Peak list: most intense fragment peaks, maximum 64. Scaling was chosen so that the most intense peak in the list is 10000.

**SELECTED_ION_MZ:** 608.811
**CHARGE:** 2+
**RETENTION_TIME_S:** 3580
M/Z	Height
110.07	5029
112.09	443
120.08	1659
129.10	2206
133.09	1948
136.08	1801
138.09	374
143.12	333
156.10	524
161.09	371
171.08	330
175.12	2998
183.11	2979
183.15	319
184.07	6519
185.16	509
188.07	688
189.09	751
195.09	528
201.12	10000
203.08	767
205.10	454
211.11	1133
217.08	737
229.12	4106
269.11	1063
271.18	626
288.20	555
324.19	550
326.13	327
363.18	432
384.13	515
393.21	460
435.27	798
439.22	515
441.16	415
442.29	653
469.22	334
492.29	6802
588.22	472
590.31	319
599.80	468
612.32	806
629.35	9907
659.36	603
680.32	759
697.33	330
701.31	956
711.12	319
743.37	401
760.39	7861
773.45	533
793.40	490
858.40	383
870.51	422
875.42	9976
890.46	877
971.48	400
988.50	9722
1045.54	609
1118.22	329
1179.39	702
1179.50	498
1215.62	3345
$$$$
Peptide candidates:
#1 EVLDMHGFLR [0.99]
Modified residues: none
Cleavages seen: 8 of 9
Protein's organism: Homo sapiens
Precursor neutral mass: 1215.607 Da
Explained peaks: 110.07: Imm-H, 112.09: Imm-R-NH3, 120.08: Imm-F, 175.12: y1, 195.09: internal HG, 201.12: a2, 205.10: internal GF, 211.11: b2-H2O, 229.12: b2, 269.11: internal MH, 271.18: y2-NH3, 288.20: y2, 324.19: b3-H2O, 326.13: internal MHG, 384.13: internal DMH, 435.27: y3, 439.22: b4-H2O, 441.16: internal DMHG, 492.29: y4, 599.80: prec-H2O^2, 612.32: y5-NH3, 629.35: y5, 743.37: y6-NH3, 760.39: y6, 875.42: y7, 971.48: y8-NH3, 988.50: y8

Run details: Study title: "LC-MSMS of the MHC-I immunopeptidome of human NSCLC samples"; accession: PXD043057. Sample organism: Homo sapiens. The analysis was done without digesting the sample with a protease. Recorded on orbitrap.